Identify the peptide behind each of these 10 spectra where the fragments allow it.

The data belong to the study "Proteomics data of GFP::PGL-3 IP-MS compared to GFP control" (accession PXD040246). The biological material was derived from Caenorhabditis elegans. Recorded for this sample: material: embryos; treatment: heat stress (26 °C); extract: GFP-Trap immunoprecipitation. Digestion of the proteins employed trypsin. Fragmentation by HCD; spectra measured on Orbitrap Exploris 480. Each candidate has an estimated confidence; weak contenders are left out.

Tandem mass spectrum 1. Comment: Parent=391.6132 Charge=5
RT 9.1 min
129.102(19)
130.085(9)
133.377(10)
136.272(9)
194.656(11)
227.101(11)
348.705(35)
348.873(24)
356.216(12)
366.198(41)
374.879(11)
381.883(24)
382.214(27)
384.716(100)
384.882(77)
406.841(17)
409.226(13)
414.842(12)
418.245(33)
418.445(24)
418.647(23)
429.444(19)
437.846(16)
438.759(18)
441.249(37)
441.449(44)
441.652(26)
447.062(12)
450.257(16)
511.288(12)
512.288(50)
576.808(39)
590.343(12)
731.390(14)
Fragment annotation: 731.390 y6, 366.198 y6++, 512.288 b9++, 576.808 b10++ +E, 129.102 y1-H2O, 130.085 y1-NH3, 438.759 b8-H2O++
Leading candidate: RPTKRPASEEAPEETKK
P(correct): 60%

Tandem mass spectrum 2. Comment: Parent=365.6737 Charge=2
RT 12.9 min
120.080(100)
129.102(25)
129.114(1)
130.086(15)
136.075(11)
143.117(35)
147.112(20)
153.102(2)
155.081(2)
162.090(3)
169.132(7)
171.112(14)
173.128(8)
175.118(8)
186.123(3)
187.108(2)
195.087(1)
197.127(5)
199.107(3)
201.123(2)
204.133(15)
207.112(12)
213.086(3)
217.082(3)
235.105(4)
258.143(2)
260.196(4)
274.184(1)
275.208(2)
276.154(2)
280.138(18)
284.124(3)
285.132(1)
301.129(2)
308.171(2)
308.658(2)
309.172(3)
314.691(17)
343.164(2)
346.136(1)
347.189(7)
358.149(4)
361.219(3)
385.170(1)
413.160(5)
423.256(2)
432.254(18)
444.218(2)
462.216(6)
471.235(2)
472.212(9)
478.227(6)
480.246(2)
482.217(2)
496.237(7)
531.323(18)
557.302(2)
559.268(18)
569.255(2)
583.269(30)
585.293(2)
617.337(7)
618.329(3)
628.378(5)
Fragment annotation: none made
Leading candidate: not identified

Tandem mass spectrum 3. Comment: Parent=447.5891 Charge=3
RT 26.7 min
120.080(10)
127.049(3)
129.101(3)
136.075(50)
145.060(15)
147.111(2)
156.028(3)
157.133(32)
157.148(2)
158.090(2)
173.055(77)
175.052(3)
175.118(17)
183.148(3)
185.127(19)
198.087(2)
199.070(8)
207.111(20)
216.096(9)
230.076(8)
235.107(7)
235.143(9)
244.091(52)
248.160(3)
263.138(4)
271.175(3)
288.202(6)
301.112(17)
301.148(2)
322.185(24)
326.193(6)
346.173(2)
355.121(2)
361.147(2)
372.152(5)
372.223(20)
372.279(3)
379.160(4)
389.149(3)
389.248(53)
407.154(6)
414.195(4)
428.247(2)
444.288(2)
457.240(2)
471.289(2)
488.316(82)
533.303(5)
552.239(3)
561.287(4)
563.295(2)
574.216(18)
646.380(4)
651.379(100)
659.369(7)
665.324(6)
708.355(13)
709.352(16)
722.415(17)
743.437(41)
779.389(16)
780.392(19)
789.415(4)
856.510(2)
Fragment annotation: 175.118 y1 +R, 533.303 y4 +ETK, 646.380 y5 +L, 743.437 y6 +P, 372.223 y6++, 856.510 y7 +I, 185.127 b2 +LA, 414.195 b4 +ND, 158.090 y1-NH3, 157.133 a2, 271.175 a3
Leading candidate: LANDAIPLETKR
P(correct): 95%
Modified residues: none | Mass error: -0.4 ppm | Intensity explained: 17%

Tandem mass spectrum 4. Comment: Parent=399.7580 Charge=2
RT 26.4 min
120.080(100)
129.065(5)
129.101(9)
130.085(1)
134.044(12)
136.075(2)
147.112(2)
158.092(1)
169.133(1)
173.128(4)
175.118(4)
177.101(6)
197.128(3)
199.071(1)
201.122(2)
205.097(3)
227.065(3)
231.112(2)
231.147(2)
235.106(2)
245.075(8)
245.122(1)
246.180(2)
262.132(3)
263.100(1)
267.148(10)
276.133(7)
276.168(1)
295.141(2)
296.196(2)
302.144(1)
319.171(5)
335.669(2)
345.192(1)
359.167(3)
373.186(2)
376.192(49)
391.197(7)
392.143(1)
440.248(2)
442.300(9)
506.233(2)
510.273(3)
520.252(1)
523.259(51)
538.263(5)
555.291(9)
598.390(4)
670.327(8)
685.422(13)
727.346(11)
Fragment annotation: 147.112 y1 +K, 246.180 y2 +V, 442.300 y4 +PV, 598.390 y6 +GV, 685.422 y7 +S, 201.122 b2 +IS, 129.101 y1-H2O, 130.085 y1-NH3, 173.128 a2
Leading candidate: ISGVPVVK
P(correct): 75%

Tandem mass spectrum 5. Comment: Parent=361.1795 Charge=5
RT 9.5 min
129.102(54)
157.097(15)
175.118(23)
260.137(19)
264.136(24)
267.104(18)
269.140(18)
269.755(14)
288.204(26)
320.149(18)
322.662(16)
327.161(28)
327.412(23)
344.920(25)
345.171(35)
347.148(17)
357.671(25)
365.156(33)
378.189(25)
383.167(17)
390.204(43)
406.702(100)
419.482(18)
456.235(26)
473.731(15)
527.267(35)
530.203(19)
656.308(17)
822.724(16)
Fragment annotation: none made
Leading candidate: unidentified

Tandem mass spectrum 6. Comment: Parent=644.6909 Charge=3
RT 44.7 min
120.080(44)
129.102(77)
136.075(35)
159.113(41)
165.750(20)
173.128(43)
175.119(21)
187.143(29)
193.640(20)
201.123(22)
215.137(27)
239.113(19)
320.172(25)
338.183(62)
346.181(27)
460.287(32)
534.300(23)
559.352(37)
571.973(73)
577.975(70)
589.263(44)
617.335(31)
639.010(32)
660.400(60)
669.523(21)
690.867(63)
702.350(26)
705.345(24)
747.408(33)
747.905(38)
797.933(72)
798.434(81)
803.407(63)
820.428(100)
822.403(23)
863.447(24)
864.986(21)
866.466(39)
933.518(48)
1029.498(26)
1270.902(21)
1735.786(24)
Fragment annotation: none made
Leading candidate: unassigned

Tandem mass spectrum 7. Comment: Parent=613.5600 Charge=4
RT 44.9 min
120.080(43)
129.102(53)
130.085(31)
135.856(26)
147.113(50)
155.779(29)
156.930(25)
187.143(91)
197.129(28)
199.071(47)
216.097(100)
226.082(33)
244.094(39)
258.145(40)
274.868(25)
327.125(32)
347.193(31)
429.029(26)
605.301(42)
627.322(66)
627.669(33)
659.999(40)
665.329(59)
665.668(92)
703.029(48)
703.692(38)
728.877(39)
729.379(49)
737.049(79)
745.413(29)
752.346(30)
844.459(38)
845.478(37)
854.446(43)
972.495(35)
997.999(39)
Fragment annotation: none made
Leading candidate: unknown

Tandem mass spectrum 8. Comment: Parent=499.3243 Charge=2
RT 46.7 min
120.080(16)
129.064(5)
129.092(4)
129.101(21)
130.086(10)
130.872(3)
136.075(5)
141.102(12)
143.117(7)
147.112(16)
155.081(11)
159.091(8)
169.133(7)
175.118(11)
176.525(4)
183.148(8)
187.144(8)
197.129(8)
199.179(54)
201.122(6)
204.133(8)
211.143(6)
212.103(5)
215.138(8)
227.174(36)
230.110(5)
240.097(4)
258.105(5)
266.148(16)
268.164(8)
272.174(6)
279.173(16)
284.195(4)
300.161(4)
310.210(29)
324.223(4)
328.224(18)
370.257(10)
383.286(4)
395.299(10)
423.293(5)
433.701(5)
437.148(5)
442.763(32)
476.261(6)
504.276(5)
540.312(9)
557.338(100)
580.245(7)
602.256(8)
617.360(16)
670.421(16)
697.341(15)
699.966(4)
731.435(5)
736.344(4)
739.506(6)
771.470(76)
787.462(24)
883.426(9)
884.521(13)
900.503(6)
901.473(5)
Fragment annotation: 175.118 y1 +R, 557.338 y5, 279.173 y5++, 670.421 y6 +I, 771.470 y7 +T, 227.174 b2 +LL, 328.224 b3 +T, 540.312 y5-NH3, 310.210 b3-H2O, 423.293 b4-H2O, 199.179 a2, 183.148 internal IP-CO, 187.144 internal LT-CO, 197.129 internal LT-H2O, 211.143 internal IP, 215.138 internal LT
Leading candidate: LLTIPLATR
P(correct): 70%

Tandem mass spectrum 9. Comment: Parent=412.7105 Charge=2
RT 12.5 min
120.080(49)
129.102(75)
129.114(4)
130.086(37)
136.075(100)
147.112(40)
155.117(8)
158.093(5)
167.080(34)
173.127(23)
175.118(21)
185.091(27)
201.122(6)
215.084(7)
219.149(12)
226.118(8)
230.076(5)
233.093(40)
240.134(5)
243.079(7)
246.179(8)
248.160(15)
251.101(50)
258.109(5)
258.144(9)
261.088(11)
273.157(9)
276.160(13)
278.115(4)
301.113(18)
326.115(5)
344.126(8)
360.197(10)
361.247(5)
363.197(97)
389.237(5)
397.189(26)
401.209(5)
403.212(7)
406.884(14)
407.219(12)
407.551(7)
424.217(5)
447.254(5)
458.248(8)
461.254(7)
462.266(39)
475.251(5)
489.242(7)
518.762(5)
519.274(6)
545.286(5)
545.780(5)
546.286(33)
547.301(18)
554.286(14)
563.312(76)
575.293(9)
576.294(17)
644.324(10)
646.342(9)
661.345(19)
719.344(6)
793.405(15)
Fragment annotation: 147.112 y1 +K, 248.160 y2 +T, 361.247 y3 +I, 547.301 y5 +DA, 661.345 y6 +N, 278.115 b2 +YN, 129.102 y1-H2O, 130.086 y1-NH3, 644.324 y6-NH3, 261.088 b2-NH3, 301.113 internal NDA, 136.075 Imm-Y
Leading candidate: YNDAITK
P(correct): 80%

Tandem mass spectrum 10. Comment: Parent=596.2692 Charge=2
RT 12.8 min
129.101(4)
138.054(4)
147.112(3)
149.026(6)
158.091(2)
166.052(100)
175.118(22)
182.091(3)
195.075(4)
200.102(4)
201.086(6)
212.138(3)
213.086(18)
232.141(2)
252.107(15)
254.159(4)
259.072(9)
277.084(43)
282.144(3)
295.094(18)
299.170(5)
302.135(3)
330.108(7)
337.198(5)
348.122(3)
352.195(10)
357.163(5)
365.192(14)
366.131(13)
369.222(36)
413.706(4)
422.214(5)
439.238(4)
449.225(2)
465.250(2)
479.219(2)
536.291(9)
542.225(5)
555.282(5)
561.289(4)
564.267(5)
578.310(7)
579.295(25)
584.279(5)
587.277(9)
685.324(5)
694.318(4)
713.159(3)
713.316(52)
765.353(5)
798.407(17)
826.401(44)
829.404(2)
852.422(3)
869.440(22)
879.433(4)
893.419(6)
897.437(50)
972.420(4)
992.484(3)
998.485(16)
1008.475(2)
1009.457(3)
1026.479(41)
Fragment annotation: none made
Leading candidate: unassigned